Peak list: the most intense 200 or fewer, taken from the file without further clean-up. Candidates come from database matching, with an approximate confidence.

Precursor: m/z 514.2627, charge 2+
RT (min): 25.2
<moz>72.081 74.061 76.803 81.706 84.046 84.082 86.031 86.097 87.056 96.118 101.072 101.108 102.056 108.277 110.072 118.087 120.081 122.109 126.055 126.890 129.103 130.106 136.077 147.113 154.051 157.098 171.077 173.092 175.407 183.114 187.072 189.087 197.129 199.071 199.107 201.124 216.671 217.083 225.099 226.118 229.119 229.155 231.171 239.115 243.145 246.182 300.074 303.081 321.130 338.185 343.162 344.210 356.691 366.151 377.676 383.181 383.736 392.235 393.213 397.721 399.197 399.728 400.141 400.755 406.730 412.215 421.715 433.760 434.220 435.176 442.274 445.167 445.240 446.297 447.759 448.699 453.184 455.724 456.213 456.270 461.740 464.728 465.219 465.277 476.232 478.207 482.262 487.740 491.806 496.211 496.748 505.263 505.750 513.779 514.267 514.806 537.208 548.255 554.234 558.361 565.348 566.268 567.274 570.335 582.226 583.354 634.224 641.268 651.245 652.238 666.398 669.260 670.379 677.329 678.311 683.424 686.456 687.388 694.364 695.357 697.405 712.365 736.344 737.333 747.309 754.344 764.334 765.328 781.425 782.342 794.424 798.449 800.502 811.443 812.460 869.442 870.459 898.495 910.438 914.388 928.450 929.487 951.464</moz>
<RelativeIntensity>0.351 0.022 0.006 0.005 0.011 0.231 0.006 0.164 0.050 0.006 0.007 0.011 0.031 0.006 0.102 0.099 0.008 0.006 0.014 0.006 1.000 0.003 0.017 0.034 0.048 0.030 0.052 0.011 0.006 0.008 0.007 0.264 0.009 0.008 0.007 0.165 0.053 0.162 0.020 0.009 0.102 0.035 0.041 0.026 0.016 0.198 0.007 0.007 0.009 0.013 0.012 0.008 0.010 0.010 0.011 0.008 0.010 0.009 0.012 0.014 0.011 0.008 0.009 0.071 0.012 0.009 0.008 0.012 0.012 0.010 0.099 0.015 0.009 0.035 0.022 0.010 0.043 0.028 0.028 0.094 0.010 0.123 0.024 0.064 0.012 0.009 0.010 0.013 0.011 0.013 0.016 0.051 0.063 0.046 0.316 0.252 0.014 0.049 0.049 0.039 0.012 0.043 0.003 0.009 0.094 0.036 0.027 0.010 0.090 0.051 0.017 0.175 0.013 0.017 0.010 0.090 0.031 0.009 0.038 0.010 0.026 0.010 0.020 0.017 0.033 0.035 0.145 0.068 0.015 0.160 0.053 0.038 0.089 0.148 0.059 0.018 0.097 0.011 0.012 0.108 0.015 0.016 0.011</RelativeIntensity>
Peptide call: SENNHSIKV
Estimated confidence: 0.99
Also possible: none
Modified residues: none
Monoisotopic mass: 1026.5094 Da
Explained intensity: 45%
Bonds covered: 7 of 8
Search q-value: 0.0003
Protein's organism: Homo sapiens
Neutral mass: 1026.511 Da
Peak labels: 72.081 is immonium V, 84.046 is immonium E-H2O, 84.082 is immonium K-NH3, 86.097 is immonium L/I, 87.056 is immonium N, 101.108 is immonium K, 102.056 is immonium E, 110.072 is immonium H, 118.087 is y1, 183.114 is internal-SI-H2O, 189.087 is a2, 199.071 is b2-H2O, 201.124 is internal-SI, 217.083 is b2, 225.099 is internal-HS, 229.155 is y2-NH3, 246.182 is y2, 338.185 is internal-HSI, 366.151 is internal-NNH, 445.167 is b4, 446.297 is y4, 453.184 is internal-NNHS, 455.724 is b8 2+, 461.740 is y8-H2O 2+, 505.263 is p-H2O 2+, 505.750 is p-NH3 2+, 554.234 is a5, 565.348 is y5-H2O, 582.226 is b5, 583.354 is y5, 641.268 is a6, 651.245 is b6-H2O, 652.238 is b6-NH3, 669.260 is b6, 697.405 is y6, 754.344 is a7, 764.334 is b7-H2O, 782.342 is b7, 794.424 is y7-NH3, 811.443 is y7, 910.438 is b8

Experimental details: Sample: Homo sapiens. Sample conditions: extract: MHC class I immunoprecipitated peptides. Prep note: protease digestion skipped. The spectra were recorded on orbitrap.